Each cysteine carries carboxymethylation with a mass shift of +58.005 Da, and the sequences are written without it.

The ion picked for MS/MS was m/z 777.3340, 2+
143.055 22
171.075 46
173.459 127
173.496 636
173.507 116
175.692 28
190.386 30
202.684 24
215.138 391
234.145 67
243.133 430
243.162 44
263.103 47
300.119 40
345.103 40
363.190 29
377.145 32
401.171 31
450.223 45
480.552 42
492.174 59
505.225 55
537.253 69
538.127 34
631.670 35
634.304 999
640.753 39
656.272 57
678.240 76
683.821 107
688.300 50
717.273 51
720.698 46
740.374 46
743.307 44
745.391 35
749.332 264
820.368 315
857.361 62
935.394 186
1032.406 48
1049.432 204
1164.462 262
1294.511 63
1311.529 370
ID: IEFDNDADPSSESK (99%)
Chemical formula: C64H96N16O29 | Intensity explained: 71% | Cleavages seen: 11 of 13 | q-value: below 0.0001 | Observed mass: 1552.653 Da | Residues the ladder does not order: I1-E2, S13-K14
Ions assigned:
| m/z | ion |
|---|---|
| 215.138 | a2 |
| 234.145 | y2 |
| 243.133 | b2 |
| 263.103 | int(FD) |
| 300.119 | int(DPS) |
| 345.103 | int(DND) |
| 363.190 | y3 |
| 377.145 | int(FDN) |
| 450.223 | y4 |
| 492.174 | int(FDND) |
| 505.225 | b4 |
| 537.253 | y5 |
| 634.304 | y6 |
| 656.272 | y12(2+) |
| 717.273 | b6-17 |
| 749.332 | y7 |
| 820.368 | y8 |
| 935.394 | y9 |
| 1032.406 | y10-17 |
| 1049.432 | y10 |
| 1164.462 | y11 |
| 1294.511 | y12-17 |
| 1311.529 | y12 |

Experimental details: The sample is from Sus scrofa. Sample conditions: material: vocal fold; treatment: decellularized. Peptides were produced with trypsin as the protease. Mass spectrometer: Orbitrap Fusion.